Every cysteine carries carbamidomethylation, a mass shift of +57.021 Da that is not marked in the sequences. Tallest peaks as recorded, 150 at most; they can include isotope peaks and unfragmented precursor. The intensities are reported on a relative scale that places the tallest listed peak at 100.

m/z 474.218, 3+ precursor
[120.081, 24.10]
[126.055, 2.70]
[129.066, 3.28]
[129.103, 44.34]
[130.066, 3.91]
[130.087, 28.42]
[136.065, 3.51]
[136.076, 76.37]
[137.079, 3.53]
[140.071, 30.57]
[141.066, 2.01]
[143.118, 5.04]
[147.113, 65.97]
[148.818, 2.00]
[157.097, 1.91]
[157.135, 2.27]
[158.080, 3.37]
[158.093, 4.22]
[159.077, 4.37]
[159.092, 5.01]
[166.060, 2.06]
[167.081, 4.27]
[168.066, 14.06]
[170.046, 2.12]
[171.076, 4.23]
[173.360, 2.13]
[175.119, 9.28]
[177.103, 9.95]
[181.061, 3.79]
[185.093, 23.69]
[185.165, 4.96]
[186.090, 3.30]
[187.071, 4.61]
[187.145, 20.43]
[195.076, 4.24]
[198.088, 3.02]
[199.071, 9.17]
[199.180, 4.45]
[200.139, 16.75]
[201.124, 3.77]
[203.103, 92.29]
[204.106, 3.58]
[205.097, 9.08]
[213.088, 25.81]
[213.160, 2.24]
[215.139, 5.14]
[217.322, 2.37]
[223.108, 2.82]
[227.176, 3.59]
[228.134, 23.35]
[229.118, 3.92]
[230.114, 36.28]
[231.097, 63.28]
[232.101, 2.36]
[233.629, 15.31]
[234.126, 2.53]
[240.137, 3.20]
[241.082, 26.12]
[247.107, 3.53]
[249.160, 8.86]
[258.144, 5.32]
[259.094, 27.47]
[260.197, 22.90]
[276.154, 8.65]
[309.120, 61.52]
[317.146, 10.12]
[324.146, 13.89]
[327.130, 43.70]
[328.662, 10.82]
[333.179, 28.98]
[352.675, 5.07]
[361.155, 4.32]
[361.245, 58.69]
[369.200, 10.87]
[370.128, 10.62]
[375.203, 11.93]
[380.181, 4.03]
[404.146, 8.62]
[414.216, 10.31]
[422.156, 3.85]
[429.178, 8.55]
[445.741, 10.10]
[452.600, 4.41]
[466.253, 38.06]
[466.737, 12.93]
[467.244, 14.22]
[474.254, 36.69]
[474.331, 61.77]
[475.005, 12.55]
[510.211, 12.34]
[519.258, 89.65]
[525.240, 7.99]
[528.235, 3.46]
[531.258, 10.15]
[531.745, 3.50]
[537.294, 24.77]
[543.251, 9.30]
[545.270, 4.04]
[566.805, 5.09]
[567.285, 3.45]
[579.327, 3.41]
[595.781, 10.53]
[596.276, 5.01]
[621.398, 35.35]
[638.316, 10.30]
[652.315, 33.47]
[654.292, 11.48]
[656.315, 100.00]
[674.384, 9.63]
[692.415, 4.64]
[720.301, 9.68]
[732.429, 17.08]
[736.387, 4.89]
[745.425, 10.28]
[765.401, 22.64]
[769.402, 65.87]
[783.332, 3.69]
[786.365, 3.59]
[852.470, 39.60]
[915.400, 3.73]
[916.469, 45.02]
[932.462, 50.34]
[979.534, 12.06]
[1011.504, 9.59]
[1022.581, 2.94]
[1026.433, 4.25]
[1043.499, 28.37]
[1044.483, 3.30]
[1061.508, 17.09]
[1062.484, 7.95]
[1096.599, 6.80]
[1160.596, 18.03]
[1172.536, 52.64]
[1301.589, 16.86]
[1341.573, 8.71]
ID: TEEEYLHWGEK, 0.99
Calculated monoisotopic mass: 1419.6307 Da
Share of listed intensity explained: 47%
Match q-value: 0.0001
Precursor neutral mass: 1419.632 Da
Annotation:
129.103 y1-H2O
130.066 y2-NH3^2
130.087 y1-NH3
136.076 Y immonium
137.079 Y immonium M+1
147.113 y1
159.077 internal GE-CO
159.092 W immonium
187.071 internal GE
203.103 a2
204.106 a2 M+1
213.088 b2-H2O
231.097 b2
232.101 b2 M+1
241.082 internal EE-H2O
258.144 y2-H2O
259.094 internal EE
276.154 y2
324.146 internal HW
328.662 y5^2
333.179 y3
404.146 internal EEY-H2O
414.216 internal YLH
422.156 internal EEY
466.737 y7^2
510.211 internal HWGE
519.258 y4
531.258 y8^2
595.781 y9^2
656.315 y5
769.402 y6
932.462 y7
1043.499 y8-H2O
1044.483 y8-NH3
1061.508 y8
1172.536 y9-H2O
1301.589 y10-H2O

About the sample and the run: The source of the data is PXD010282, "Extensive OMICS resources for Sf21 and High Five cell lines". The study's record names Spodoptera frugiperda and Trichoplusia ni. Sample details: strain: High Five; material: cells; extract: tryptic peptides, high pH reversed-phase prefractionated; method: MaxQuant Andromeda peak list, HCD FTMS. Proteins were proteolysed with trypsin. Peaks come from MaxQuant's processed lists, in which most multiply charged fragments are given as 1+.